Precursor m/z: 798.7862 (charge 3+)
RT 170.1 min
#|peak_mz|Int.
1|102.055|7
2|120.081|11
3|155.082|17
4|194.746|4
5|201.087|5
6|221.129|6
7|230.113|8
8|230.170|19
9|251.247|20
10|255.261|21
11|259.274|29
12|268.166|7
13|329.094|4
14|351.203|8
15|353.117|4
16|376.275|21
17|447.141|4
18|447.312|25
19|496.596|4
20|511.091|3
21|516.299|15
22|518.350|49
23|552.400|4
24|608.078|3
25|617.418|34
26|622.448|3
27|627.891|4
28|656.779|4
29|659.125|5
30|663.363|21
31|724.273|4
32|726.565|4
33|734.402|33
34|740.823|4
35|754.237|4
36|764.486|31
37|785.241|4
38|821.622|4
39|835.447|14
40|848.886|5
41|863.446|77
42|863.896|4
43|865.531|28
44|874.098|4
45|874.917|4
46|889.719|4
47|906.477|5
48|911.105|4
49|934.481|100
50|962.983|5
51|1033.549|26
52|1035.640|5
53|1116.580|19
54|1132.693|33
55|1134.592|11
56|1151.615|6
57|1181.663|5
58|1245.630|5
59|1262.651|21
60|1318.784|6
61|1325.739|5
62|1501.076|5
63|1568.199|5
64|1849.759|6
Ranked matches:
#1 (+229.16)-GQTFAEAVTQPGITFVAAK(+229.16): 0.99
Modifications: a TMT 6/10/11-plex tag on the N-terminus and a TMT 6/10/11-plex tag on K19
Monoisotopic mass: 2393.3360 Da
Ions assigned:
102.055 → immonium E
120.081 → immonium F
155.082 → internal PG
201.087 → internal AE
230.113 → internal QT
230.170 → whole tag
268.166 → internal PGI
376.275 → y1
447.312 → y2
516.299 → b3
518.350 → y3
617.418 → y4
663.363 → b4
734.402 → b5
764.486 → y5
835.447 → a6
863.446 → b6
865.531 → y6
934.481 → b7
1033.549 → b8
1035.640 → y8
1116.580 → b9-H2O
1132.693 → y9
1134.592 → b9
1245.630 → b10-NH3
1262.651 → b10

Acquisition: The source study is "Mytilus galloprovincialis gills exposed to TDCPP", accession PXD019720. The sample material stems from Mytilus galloprovincialis. Experimental condition: run type: fraction series; material: gills; mixed conditions: control, solvent control (acetone) and TDCPP 10 µg/L at 7 and 28 days; extract: high pH reversed-phase peptide fraction; fraction: fraction 7. The digesting enzyme was trypsin. The instrument was LTQ Orbitrap Elite.